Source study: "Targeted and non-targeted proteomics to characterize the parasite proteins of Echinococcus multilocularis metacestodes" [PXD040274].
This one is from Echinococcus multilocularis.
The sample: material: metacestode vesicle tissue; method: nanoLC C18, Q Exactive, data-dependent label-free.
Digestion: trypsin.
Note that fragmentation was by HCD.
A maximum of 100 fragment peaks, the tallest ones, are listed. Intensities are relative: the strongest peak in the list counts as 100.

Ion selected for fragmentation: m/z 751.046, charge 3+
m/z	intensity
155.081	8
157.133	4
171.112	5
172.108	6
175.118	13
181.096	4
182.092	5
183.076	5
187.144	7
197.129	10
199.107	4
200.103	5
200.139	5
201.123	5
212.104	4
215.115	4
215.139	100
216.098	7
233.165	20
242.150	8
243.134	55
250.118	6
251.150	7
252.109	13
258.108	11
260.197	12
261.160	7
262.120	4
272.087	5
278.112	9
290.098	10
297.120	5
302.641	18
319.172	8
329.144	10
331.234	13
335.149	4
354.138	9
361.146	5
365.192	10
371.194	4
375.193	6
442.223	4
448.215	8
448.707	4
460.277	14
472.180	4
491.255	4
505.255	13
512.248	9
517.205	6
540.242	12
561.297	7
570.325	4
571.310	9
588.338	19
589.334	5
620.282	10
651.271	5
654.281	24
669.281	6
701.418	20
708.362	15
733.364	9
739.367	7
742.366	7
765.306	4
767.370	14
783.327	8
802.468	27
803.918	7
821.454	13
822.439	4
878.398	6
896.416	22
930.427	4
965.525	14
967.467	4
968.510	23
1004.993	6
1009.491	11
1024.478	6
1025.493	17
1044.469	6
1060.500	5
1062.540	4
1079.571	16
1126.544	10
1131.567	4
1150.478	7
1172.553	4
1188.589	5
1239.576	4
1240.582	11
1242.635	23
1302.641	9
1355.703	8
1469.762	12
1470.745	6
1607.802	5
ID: IESSDIHNIYNYTIQEALK - confident, 99%
Modifications: none
Share of listed intensity explained: 51%
Bonds covered: 13 of 18
Protein: Oxalate:formate antiporter (A0A068Y3N5)
Residues: 237-255
Measured neutral mass: 2250.116 Da
Stretches of unproven order: I1-E2, S3-I6, L18-K19
Peak assignments: 215.14 a2+ | 242.15 int IQ | 243.13 b2+ | 250.12 int YN-CO | 251.15 int IH | 252.11 int HN | 258.11 int QE | 260.20 y2+ | 272.09 int SSD-H2O | 278.11 int YN | 290.10 int SSD | 329.14 int QEA | 331.23 y3+ | 365.19 int IHN | 371.19 int IQE | 448.71 b8++ | 460.28 y4+ | 505.26 b9++ | 570.33 y5-H2O+ | 571.31 y5-NH3+ | 588.34 y5+ | 701.42 y6+ | 802.47 y7+ | 803.92 y13++ | 878.40 b8-H2O+ | 896.42 b8+ | 965.53 y8+ | 1004.99 y17++ | 1009.49 b9+ | 1060.50 y18-H2O++ | 1062.54 y9-NH3+ | 1079.57 y9+ | 1172.55 b10+ | 1242.64 y10+ | 1355.70 y11+ | 1469.76 y12+